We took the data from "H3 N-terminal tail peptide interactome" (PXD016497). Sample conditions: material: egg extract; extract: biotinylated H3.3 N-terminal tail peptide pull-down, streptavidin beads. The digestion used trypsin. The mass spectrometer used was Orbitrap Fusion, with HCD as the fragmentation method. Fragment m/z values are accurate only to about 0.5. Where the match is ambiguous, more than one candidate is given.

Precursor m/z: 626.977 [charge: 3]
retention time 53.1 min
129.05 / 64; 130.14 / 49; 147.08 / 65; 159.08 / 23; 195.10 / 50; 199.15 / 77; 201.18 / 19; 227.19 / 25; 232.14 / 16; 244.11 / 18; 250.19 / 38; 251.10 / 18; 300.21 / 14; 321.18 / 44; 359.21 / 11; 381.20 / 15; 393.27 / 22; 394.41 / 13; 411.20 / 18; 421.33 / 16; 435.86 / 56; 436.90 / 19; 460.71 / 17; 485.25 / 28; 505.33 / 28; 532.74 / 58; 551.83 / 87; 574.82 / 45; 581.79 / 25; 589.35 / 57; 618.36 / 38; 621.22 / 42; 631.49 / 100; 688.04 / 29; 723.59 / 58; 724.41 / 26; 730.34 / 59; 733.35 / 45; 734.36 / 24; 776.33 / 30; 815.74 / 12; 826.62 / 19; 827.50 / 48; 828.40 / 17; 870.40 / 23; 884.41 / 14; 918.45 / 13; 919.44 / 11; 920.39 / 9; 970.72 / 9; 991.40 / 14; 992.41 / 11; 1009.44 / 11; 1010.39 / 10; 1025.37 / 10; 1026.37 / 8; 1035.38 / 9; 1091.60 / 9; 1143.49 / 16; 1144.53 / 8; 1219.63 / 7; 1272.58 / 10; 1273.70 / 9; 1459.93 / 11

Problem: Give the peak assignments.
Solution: y1 (147.08); y2 (250.19); y3 (321.18); y5 (505.33); y6 (618.36); y7 (733.35); y8 (870.40); y8(2+) (435.86); y11 (1143.49); y12 (1272.58); y14(3+) (532.74); y15(3+) (551.83); b2 (227.19); b4 (421.33); b9 (1009.44); b11(2+) (631.49); b12(2+) (688.04); b13(2+) (723.59); b15(2+) (815.74); y1-H2O (129.05); y2-H2O (232.14); b8-H2O(2+) (460.71); a2 (199.15); a4 (393.27); b5-H2O or y16(3+) (589.35); parent-H2O(3+) (621.22); Imm-W (159.08); y7+i (734.36); y11+i (1144.53); y12+i (1273.70)

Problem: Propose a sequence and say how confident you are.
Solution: LLGHWEDSAHDLAIACK
Estimated confidence: 99%

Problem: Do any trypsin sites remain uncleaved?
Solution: None were missed.

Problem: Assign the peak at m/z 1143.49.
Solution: Peak m/z 1143.49 -> y11: the last 11 residues (DSAHDLAIACK), charge 1+.

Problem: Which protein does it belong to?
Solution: MGC78939 protein (st13.S, Q6DEC8), residues 192 to 208 (not unique: other genes encoding it, 2).

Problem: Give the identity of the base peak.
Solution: m/z 631.49 corresponds to b11(2+), i.e. the first 11 residues (LLGHWEDSAHD), charge 2+.